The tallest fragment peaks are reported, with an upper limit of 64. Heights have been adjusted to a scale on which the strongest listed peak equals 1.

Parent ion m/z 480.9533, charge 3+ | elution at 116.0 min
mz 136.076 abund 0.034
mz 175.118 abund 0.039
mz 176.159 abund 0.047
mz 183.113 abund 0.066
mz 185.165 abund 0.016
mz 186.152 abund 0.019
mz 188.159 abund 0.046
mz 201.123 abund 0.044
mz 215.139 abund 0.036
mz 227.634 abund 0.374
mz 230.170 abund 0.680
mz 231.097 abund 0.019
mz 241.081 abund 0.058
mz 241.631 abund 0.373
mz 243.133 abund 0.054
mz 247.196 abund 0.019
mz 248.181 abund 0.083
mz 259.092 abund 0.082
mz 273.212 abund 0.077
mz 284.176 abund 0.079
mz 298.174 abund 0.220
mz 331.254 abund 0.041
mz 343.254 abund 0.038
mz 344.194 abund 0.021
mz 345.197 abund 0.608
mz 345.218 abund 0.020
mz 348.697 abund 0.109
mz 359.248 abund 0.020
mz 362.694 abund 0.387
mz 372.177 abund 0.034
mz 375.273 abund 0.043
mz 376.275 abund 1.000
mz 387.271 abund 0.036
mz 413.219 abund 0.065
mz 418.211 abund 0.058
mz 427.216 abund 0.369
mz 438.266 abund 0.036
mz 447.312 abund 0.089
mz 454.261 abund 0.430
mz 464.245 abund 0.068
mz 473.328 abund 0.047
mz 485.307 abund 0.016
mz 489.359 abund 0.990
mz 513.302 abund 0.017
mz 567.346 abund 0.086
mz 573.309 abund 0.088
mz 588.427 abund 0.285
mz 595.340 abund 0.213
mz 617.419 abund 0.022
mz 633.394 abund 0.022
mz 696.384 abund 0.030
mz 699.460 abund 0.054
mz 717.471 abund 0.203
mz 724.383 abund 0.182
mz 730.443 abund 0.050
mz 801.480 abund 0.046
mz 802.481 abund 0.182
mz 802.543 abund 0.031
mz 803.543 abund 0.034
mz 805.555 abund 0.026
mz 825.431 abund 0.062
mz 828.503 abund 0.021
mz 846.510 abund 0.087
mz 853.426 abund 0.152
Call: [TMT6plex]-DHLEEVLK[TMT6plex] 99%
Mods: a TMT 6/10/11-plex tag on the N-terminus and a TMT 6/10/11-plex tag on K8
Precursor error: -0.6 ppm
Share of listed intensity explained: 77%
Backbone bonds with an ion: 7 of 7
Protein's organism: Homo sapiens
Precursor neutral mass: 1439.838 Da
Stretches of unproven order: none
Fragment annotation:
215.139: int. LE-CO
230.170: intact tag
231.097: int. EE-CO
241.081: int. EE-H2O
241.631: b(2)++
243.133: int. LE
259.092: int. EE
298.174: b(3)++
345.197: b(1)+
359.248: y(1)-NH3+
362.694: b(4)++
372.177: int. LEE
376.275: y(1)+
418.211: b(5)-H2O++
427.216: b(5)++
454.261: a(2)+
464.245: b(2)-H2O+
489.359: y(2)+
567.346: a(3)+
588.427: y(3)+
595.340: b(3)+
696.384: a(4)+
699.460: y(4)-H2O+
717.471: y(4)+
724.383: b(4)+
825.431: a(5)+
828.503: y(5)-H2O+
846.510: y(5)+
853.426: b(5)+

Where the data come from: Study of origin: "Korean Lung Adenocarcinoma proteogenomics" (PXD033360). The sample was taken from Homo sapiens. Sample conditions: material: lung tissue; clinical group: never-smoker lung adenocarcinoma without EGFR or ALK alteration; extract: tryptic peptides, high-pH reversed-phase fraction, global proteome; fraction: 2. The peptides result from digestion with trypsin. MS/MS on Q Exactive, fragmentation by HCD.